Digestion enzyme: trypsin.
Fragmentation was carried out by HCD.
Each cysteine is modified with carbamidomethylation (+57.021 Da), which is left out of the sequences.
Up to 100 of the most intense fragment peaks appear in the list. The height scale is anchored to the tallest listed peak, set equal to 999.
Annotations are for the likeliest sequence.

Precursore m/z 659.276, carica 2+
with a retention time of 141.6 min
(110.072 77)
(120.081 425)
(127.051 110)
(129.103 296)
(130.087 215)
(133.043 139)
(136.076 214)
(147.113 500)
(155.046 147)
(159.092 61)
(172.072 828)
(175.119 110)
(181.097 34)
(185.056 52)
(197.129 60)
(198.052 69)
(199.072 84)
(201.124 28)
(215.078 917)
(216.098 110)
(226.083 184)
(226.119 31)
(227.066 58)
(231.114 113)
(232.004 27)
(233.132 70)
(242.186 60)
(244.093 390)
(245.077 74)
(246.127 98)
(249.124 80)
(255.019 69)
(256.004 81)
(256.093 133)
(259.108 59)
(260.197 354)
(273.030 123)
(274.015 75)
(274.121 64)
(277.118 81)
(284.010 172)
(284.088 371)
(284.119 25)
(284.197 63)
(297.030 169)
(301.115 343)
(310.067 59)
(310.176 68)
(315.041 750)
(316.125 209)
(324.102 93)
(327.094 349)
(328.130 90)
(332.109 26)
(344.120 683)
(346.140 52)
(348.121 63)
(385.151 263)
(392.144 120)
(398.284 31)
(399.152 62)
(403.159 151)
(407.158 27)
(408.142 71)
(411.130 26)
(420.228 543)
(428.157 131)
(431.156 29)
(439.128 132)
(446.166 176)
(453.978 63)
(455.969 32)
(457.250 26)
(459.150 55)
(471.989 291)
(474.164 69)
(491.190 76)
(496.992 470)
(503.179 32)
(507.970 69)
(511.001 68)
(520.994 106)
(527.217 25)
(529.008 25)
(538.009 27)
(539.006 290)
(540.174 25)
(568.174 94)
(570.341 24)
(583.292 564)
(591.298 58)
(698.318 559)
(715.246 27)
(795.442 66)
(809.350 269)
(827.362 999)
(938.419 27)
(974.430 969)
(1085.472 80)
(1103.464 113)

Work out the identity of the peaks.
y1 +K (147.11), y2 +L (260.20), y3 +C (420.23), y4 +Y (583.29), y5 +D (698.32), y6 +E (827.36), y7 +F (974.43), y8 +E (1103.46), b2 +(carb)-GN (215.08), b3 +E (344.12), b4 +F (491.19), y1-H2O (129.10), y1-NH3 (130.09), y2-H2O (242.19), y6-H2O (809.35), y8-H2O (1085.47), b2-NH3 (198.05), b3-NH3 (327.09), b4-NH3 (474.16), a3 (316.13), NE-CO internal (216.10), NE-H2O internal (226.08), ED-H2O internal (227.07), NE internal (244.09), ED internal (245.08), CL-CO internal (246.13), EF-CO internal (249.12), EF-H2O internal (259.11), CL internal (274.12), EF internal (277.12), YC internal (324.10), FED internal (392.14), EDY internal (408.14), DYC internal (439.13), EDYC internal (568.17), imm(F) (120.08), imm(C(cam)) (133.04), imm(Y) (136.08)

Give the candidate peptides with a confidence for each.
(carb)-GNEFEDYCLK
How sure: 0.99

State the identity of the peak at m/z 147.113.
Ion: y1. m/z: 147.113. Corresponds to the last residue (K), charge 1+.

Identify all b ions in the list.
b2, b3 and b4.